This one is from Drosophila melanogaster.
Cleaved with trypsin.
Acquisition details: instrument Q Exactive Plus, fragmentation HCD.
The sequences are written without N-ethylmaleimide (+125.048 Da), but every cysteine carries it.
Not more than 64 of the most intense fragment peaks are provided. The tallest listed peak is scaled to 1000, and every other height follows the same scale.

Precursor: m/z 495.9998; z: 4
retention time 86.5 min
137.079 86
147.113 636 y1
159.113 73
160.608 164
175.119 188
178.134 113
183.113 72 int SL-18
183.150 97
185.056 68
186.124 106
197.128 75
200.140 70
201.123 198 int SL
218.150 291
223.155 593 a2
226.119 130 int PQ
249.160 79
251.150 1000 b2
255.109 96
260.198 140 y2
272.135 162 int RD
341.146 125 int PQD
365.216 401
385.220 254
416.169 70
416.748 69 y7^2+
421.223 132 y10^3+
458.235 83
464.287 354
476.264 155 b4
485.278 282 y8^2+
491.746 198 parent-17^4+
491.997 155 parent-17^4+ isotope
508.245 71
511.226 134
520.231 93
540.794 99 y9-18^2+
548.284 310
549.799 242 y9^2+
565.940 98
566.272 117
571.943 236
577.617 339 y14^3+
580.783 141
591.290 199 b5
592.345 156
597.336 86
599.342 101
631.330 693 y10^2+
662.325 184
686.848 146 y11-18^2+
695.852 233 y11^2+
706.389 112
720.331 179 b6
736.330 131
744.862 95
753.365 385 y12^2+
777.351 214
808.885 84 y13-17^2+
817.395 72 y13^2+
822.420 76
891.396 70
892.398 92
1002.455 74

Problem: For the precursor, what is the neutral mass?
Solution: Multiplying (m/z − 1.00728) by 4 gives a neutral mass of 1979.970 Da.

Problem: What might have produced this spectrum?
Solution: {"HLPQDEYEHTRDSLIK": 0.99}

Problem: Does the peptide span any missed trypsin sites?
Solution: 1 in total, after R11.

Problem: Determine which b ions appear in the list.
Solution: b2, b4, b5 and b6.